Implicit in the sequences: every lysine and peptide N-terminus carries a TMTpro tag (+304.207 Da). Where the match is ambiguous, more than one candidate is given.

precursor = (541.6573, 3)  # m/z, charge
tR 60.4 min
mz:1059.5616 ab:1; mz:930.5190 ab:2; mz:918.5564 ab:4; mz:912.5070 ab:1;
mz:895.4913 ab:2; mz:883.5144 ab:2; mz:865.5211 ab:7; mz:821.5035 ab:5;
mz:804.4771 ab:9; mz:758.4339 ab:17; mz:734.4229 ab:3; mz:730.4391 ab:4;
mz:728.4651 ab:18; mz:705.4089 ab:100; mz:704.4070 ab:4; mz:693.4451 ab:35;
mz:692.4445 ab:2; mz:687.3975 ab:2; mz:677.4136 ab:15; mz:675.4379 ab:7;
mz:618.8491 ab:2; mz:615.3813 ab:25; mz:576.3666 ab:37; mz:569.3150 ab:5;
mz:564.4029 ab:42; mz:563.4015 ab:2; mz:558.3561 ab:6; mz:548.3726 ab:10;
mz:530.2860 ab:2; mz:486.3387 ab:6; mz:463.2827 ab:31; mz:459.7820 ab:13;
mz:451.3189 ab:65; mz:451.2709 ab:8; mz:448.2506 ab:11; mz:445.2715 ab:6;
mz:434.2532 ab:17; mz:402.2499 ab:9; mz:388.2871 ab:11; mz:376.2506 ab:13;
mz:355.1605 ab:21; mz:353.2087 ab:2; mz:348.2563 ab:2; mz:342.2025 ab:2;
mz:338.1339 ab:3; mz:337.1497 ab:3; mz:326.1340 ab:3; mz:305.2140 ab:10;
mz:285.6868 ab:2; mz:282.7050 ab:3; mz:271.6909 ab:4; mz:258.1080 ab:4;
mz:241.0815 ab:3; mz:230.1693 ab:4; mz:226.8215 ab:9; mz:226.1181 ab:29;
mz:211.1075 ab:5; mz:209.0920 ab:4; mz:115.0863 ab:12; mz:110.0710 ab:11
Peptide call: ASLEPQELK [99%]
Modified residues: only the fixed ones; Molecular formula: C60[13C]14H125N13[15N]4O22; Calculated mass: 1621.9536 Da; Bond coverage: 8 of 8; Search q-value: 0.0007; Organism: Bdellovibrio bacteriovorus; Measured neutral mass: 1621.950 Da; Residues whose order the peaks leave open: none
Fragment assignments:
| m/z | ion |
|---|---|
| 226.1181 | PQ internal |
| 258.1080 | QE internal |
| 282.7050 | y2++ |
| 305.2140 | whole tag |
| 337.1497 | EPQ-H2O internal |
| 348.2563 | a1 |
| 355.1605 | EPQ internal |
| 376.2506 | b1 |
| 402.2499 | y4-H2O++ |
| 445.2715 | b2-H2O |
| 451.2709 | y5-NH3++ |
| 451.3189 | y1 |
| 459.7820 | y5++ |
| 463.2827 | b2 |
| 548.3726 | a3 |
| 558.3561 | b3-H2O |
| 564.4029 | y2 |
| 576.3666 | b3 |
| 675.4379 | y3-H2O |
| 677.4136 | a4 |
| 687.3975 | b4-H2O |
| 693.4451 | y3 |
| 705.4089 | b4 |
| 804.4771 | y4-NH3 |
| 821.5035 | y4 |
| 912.5070 | b6-H2O |
| 918.5564 | y5 |
| 930.5190 | b6 |
| 1059.5616 | b7 |

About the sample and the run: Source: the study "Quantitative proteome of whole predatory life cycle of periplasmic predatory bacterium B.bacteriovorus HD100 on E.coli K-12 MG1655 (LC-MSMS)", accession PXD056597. Sample from Bdellovibrio bacteriovorus HD100. Recorded for this sample: strain: HD100 and K-12 MG1655; material: cell pellet; genotype: wild type; medium: Ca/HEPES buffer. The protease here was trypsin. Instrument used: Orbitrap Fusion Lumos.